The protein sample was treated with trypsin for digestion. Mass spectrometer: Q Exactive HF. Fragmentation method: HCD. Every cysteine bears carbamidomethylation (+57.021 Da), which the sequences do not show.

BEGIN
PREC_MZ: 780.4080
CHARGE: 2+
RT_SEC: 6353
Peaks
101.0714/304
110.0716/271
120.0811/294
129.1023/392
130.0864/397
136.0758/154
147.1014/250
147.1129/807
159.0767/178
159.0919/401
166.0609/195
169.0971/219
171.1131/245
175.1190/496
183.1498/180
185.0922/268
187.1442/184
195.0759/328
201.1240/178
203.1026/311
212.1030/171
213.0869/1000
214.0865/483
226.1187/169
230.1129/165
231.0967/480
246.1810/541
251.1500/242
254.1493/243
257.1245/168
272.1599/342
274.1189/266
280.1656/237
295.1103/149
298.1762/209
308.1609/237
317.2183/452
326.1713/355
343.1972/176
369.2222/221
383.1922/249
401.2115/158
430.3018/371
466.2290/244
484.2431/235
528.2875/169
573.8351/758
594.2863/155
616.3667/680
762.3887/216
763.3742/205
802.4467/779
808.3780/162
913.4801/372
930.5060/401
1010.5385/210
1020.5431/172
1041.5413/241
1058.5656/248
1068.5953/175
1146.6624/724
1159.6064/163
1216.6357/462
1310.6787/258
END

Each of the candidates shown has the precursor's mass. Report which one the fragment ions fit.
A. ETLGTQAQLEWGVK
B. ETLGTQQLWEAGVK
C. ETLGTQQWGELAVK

ETLGTQQWGELAVK, listed as C. Series b and y, matched ions: 7 for A, 8 for B and 11 for C.

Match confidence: confident
Assignments:
y1 147.1129
y2 246.1810
y3 317.2183
y4 430.3018
y6 616.3667
y7 802.4467
y8 930.5060
y9 1058.5656
y10 1159.6064
y11 1216.6357
b2 231.0967
y1-18 129.1023
y1-17 130.0864
y8-17 913.4801
y9-17 1041.5413
b2-18 213.0869
b3-18 326.1713
b4-18 383.1922
b5-18 484.2431
a2 203.1026
internal GT 159.0767
internal LG 171.1131
internal TQ-18 212.1030
internal TQ 230.1129
internal TLG-18 254.1493
internal QQ 257.1245
internal TLG 272.1599
immonium Q 101.0714
immonium W 159.0919